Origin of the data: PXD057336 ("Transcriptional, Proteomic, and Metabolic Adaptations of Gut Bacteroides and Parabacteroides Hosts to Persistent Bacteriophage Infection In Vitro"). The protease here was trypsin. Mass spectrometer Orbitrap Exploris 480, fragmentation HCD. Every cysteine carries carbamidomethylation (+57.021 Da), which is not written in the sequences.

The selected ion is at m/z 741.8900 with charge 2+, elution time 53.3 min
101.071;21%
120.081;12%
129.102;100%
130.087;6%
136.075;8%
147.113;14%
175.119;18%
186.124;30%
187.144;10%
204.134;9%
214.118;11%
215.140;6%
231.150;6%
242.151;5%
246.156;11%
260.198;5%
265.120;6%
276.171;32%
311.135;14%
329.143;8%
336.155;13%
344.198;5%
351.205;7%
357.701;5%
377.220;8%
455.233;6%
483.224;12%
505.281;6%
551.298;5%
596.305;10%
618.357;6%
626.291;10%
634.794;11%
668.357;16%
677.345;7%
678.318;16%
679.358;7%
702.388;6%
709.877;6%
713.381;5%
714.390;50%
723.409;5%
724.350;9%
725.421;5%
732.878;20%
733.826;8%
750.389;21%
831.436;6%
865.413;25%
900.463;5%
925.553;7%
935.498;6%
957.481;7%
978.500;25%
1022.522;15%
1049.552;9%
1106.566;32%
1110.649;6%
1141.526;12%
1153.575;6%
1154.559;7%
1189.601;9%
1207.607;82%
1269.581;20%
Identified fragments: 175.12 -> y1 | 551.30 -> y5 | 679.36 -> y6 | 750.39 -> y7 | 865.41 -> y8 | 978.50 -> y9 | 1049.55 -> y10 | 1106.57 -> y11 | 1207.61 -> y12 | 668.36 -> y13^2 | 276.17 -> b2 | 377.22 -> b3 | 505.28 -> b5 | 618.36 -> b6 | 1189.60 -> y12-H2O | 732.88 -> p-H2O^2 | 242.15 -> int GAL | 101.07 -> imm. Q | 120.08 -> imm. F
Peptide candidates:
  FKTGALDAQSAAFR	0.99
Modified residues: none | Calculated mass: 1481.7627 Da | Mass error: +1.9 ppm | Intensity explained: 40% | Cleavages seen: 10 of 13 | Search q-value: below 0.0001 | Protein match: TolC family protein (DWX27_21245, A0AAQ0LJM1) | Residues: 103-116 | Protein's organism: Bacteroides intestinalis